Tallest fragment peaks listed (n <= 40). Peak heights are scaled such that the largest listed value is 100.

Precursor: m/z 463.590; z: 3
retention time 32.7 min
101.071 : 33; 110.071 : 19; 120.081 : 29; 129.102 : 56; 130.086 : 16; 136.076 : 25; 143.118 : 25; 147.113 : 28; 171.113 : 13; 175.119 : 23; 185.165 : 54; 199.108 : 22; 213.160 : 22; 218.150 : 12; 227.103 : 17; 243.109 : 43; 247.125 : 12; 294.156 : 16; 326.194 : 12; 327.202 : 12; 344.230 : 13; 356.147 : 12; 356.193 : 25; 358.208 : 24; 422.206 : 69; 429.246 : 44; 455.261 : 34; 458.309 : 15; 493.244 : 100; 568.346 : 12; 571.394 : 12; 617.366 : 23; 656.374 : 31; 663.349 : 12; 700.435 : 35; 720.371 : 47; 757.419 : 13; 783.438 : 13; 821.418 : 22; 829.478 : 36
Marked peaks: 147.113 [y1]; 218.150 [y2]; 422.206 [y4]; 493.244 [y5]; 247.125 [y5(2+)]; 663.349 [y7]; 720.371 [y8]; 821.418 [y9]; 213.160 [b2]; 327.202 [b3]; 455.261 [b4]; 568.346 [b5]; 783.438 [b8]; 129.102 [y1-H2O]; 130.086 [y1-NH3]; 358.208 [y4-CH4SO]; 429.246 [y5-CH4SO]; 656.374 [y8-CH4SO]; 757.419 [y9-CH4SO]; 185.165 [a2]; 143.118 [int GL-CO]; 171.113 [int GL]; 243.109 [int NQ]; 356.193 [int INQ]; 101.071 [imm(Q)]
Peptide: VINQLTGGLAGM(ox)AK, 99%
Modifications: oxidation on M12
Monoisotopic mass: 1387.7493 Da
Share of listed intensity explained: 71%
Cleavages seen: 11 of 13
Observed mass: 1387.748 Da

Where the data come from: The digesting enzyme was trypsin. Acquisition details: instrument Orbitrap Exploris 480, fragmentation HCD.